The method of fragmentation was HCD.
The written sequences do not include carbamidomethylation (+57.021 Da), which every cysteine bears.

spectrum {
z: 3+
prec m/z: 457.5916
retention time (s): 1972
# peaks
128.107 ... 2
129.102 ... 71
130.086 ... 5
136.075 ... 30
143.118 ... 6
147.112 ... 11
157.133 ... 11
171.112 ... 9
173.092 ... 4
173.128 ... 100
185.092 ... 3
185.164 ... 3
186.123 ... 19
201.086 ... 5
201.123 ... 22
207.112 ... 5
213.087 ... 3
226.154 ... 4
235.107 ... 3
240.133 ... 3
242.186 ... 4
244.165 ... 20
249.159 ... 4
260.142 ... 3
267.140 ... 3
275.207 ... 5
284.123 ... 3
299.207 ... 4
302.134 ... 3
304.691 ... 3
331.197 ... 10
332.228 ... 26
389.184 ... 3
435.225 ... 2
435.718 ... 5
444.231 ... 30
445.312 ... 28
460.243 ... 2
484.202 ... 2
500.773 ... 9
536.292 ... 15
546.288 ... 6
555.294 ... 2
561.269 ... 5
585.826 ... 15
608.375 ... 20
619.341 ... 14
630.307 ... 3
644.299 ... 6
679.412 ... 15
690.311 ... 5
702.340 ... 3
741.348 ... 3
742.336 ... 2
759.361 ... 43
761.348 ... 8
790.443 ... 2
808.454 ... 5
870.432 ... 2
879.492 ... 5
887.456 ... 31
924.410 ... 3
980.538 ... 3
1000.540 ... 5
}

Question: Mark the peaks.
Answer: 173.13 [a2], 129.10 [y1-H2O], 759.36 [y7], 887.46 [y8], 444.23 [y8^2], 201.12 [b2], 244.17 [y2], 186.12 [int KG], 585.83 [y11^2], 536.29 [y10^2], 147.11 [y1], 331.20 [y3], 171.11 [int VA], 500.77 [y9^2], 143.12 [int VA-CO], 1000.54 [y9], 435.72 [y8-NH3^2], 130.09 [y1-NH3], 299.21 [int IKG], 242.19 [int IK], 226.15 [y2-H2O], 702.34 [y6], 741.35 [y7-H2O], 185.09 [int SP], 742.34 [y7-NH3], 870.43 [y8-NH3], 460.24 [y4], 435.23 [y8-H2O^2]

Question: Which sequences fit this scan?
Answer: SLVAIKGNQESPK
ID confidence: very strong, 99%

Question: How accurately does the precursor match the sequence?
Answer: -2.6 ppm, based on a calculated m/z of 457.5928.